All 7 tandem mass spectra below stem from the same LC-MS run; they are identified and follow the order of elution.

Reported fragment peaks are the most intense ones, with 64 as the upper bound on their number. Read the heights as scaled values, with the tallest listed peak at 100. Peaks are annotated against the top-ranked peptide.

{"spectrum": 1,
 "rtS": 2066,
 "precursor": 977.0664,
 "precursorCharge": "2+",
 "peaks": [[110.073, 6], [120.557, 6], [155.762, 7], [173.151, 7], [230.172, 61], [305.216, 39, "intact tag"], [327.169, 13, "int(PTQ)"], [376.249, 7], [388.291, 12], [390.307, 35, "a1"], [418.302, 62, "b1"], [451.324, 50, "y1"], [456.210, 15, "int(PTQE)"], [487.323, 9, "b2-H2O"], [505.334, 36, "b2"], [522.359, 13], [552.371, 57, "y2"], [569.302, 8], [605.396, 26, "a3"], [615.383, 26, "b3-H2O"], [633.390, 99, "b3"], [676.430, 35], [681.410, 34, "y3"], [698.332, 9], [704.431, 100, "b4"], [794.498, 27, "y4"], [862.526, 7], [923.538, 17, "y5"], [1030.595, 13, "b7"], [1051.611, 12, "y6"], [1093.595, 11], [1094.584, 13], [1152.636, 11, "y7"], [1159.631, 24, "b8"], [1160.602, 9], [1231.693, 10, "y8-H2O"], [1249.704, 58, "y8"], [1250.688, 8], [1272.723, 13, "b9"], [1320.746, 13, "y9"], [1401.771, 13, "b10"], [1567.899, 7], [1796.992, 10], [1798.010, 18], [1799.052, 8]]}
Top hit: (tmtpro)-LSQAPTQELETK(tmtpro) (99%)
Monoisotopic mass: 1952.1076 Da; Error: +5.5 ppm; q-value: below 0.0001; Organism: Mus musculus

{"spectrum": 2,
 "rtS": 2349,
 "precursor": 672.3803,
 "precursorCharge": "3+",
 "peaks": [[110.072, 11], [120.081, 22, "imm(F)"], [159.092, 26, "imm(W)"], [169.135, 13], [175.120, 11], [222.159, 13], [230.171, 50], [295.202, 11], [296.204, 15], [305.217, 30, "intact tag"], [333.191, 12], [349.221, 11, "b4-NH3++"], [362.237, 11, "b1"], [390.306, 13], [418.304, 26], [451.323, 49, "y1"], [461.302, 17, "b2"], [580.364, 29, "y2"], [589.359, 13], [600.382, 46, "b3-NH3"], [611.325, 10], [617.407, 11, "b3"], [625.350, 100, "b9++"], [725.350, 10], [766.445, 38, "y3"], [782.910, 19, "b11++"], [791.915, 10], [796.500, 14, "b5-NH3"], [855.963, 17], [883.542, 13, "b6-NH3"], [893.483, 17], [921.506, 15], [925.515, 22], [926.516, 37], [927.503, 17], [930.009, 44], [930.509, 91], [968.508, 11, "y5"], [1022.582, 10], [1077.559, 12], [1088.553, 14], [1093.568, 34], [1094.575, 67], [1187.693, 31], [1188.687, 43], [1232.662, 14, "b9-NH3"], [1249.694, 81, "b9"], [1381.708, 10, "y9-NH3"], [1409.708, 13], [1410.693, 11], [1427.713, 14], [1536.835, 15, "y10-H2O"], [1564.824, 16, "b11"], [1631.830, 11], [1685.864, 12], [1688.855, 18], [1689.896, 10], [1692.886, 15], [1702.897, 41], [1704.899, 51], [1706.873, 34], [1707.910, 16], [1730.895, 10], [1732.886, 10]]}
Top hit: (tmtpro)-GVRPVSFSDWEK(tmtpro) (99%)
Monoisotopic mass: 2014.1133 Da; Error: +2.9 ppm; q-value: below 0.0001; Organism: Mus musculus

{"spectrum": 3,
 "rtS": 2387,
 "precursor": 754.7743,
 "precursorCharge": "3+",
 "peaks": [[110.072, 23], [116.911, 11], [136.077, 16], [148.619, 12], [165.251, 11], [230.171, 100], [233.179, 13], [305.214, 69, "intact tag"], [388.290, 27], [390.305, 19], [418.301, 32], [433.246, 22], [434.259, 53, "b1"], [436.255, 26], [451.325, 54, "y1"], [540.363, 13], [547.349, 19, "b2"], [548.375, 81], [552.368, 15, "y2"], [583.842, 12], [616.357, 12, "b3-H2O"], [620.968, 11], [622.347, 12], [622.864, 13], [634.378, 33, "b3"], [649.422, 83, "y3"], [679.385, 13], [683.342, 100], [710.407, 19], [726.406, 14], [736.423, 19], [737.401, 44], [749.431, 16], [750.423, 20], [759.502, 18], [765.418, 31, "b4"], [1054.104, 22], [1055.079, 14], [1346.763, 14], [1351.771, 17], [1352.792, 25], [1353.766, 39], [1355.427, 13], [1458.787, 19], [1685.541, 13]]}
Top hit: (tmtpro)-ELSMWTEK(tmtpro)PTK(tmtpro) (99%)
Monoisotopic mass: 2261.2911 Da; Error: +4.4 ppm; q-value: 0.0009; Organism: Mus musculus

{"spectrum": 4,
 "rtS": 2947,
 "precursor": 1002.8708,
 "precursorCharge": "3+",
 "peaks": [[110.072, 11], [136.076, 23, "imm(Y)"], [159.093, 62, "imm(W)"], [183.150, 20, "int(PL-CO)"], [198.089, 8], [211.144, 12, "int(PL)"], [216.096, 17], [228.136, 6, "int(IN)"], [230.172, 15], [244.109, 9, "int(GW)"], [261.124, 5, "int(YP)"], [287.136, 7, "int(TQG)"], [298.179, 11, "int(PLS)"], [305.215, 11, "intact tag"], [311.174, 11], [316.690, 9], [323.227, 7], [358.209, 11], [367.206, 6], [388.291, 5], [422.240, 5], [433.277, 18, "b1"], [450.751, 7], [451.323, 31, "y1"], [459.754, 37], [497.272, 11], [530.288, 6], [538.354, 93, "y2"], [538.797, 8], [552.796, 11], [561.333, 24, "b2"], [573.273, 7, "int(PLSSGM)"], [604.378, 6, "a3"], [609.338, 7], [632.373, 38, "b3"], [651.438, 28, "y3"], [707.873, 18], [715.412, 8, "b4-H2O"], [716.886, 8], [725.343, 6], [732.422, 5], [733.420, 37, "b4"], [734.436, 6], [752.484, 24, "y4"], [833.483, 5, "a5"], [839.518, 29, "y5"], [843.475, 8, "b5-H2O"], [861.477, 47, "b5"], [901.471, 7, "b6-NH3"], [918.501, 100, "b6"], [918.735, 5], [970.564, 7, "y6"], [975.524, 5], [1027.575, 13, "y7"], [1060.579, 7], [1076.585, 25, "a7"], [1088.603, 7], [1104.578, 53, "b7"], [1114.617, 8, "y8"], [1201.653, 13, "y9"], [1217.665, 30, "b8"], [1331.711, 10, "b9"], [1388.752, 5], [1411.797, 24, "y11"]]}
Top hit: (tmtpro)-QQATQGWINTYPLSSGMSTISK(tmtpro) (99%)
Monoisotopic mass: 3005.5778 Da; Error: +4.3 ppm; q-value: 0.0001; Organism: Mus musculus

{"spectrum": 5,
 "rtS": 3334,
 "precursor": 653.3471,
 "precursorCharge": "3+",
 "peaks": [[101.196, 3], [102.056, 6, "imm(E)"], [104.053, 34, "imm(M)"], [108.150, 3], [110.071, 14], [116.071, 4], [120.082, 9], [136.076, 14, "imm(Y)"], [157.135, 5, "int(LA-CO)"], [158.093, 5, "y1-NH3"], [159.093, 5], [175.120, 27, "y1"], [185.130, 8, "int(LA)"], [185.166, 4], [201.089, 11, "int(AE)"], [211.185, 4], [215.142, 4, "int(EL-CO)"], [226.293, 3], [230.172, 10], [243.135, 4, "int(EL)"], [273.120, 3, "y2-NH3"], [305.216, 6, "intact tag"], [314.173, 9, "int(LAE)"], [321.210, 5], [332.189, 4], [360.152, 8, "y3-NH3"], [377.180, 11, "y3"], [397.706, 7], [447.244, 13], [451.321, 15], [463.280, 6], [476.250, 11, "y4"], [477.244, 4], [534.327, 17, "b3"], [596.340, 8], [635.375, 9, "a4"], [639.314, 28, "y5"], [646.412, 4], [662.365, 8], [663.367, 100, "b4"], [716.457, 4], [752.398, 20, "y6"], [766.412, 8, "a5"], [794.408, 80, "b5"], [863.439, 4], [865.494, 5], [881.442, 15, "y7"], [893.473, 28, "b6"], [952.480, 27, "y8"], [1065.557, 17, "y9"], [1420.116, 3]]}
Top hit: (tmtpro)-GTAEMVLAELYVSDR (99%)
Monoisotopic mass: 1957.0151 Da; Error: +2.2 ppm; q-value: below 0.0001; Organism: Mus musculus

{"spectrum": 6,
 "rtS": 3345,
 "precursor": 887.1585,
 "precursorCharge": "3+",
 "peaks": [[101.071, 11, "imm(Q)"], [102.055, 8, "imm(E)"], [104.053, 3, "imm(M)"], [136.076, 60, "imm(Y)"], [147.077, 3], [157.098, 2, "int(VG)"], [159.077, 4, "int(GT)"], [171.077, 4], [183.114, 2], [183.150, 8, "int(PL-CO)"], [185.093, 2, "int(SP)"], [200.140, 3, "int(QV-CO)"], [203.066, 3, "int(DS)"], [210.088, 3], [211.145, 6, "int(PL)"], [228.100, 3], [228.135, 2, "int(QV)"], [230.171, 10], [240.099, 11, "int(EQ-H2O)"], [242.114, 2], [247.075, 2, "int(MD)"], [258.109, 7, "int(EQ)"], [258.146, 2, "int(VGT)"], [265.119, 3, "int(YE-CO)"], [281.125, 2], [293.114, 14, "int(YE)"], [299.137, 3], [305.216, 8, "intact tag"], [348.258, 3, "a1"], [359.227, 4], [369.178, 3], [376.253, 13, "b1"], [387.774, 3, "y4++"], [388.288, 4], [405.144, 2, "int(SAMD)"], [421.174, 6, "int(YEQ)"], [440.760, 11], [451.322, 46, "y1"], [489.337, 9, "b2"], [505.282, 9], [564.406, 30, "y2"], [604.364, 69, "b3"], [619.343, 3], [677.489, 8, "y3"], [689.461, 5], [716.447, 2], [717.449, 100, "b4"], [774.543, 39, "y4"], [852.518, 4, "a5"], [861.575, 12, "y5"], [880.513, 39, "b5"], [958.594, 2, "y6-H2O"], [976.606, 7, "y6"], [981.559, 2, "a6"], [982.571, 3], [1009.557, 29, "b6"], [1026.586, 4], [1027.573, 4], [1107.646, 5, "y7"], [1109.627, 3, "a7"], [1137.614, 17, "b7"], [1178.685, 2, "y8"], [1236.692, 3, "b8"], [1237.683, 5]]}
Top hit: (tmtpro)-AIDIYEQVGTSAMDSPLLK(tmtpro) (99%)
Monoisotopic mass: 2658.4436 Da; Error: +3.8 ppm; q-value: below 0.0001; Organism: Mus musculus

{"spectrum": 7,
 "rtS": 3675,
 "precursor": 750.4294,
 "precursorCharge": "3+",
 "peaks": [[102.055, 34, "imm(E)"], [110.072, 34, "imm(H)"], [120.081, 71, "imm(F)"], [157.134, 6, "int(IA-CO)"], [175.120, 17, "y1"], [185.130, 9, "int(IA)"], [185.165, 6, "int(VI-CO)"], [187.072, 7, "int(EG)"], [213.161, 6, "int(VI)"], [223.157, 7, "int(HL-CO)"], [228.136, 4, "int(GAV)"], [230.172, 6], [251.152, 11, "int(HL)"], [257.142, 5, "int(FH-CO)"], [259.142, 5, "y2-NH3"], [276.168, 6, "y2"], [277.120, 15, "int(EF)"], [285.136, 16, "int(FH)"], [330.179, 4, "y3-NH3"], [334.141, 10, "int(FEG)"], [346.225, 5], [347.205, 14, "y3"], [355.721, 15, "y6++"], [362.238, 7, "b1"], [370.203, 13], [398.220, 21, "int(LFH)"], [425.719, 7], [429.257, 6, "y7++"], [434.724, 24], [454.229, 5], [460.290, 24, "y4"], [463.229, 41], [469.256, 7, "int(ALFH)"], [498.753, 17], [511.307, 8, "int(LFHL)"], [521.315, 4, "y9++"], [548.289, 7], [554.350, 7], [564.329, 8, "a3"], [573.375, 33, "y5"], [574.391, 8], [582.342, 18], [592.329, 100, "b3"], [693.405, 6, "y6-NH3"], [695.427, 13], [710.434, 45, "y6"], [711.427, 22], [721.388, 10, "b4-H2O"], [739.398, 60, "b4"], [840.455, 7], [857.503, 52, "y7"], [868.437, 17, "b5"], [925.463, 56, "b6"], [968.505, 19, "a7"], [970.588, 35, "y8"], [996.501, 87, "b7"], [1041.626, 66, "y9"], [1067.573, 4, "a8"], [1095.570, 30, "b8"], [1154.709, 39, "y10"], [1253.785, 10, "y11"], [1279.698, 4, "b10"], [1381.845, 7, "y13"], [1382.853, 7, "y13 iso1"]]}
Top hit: (tmtpro)-GTEFEGAVIALFHLLATR (99%)
Monoisotopic mass: 2248.2540 Da; Error: +5.5 ppm; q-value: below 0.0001; Organism: Mus musculus

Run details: The sample was prepared from Mus musculus. Sample details: material: medial prefrontal cortex. The digest was prepared with trypsin. Measurements were performed with Orbitrap Fusion Lumos as the instrument.